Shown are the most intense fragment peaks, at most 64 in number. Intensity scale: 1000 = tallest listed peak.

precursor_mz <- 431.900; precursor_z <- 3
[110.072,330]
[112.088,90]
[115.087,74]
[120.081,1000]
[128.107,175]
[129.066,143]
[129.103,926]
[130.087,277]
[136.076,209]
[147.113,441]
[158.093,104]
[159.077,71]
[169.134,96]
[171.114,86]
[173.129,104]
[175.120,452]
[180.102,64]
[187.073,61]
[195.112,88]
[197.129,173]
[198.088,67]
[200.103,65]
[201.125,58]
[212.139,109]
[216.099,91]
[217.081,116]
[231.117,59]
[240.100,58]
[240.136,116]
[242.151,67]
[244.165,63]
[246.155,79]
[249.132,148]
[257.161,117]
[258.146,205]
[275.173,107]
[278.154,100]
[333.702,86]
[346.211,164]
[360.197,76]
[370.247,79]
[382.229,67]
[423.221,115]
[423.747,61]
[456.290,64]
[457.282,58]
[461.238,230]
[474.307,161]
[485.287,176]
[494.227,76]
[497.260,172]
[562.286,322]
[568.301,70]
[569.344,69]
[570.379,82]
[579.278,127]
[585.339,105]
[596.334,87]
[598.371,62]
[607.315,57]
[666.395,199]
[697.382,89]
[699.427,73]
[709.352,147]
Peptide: KIQSQFTDAQK
Conf.: 99%
Other contenders: -
Calculated monoisotopic mass: 1292.6725 Da
Intensity explained: 43%
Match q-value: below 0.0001
Species: Homo sapiens
Precursor neutral mass: 1292.678 Da
What each peak is: F immonium at 120.081, y1-H2O at 129.103, y1-NH3 at 130.087, y1 at 147.113, y2-H2O at 257.161, y2-NH3 at 258.146, y2 at 275.173, y3 at 346.211, b3 at 370.247, b4 at 457.282, y4 at 461.238, y5 at 562.286, b5 at 585.339, y6 at 709.352

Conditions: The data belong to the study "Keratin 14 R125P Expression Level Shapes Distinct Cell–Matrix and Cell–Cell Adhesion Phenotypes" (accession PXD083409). Biological source: Homo sapiens. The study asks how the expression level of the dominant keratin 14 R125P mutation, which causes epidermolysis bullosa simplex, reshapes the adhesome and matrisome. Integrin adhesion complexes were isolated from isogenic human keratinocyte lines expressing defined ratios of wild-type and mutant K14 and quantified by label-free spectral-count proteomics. Sample conditions: material: integrin adhesion complexes from keratinocytes; time: 72 h culture; extract: DTBP-crosslinked integrin adhesion complex isolation, in-gel trypsin digestion. The peptides result from digestion with trypsin. Acquisition instrument: Q Exactive HF.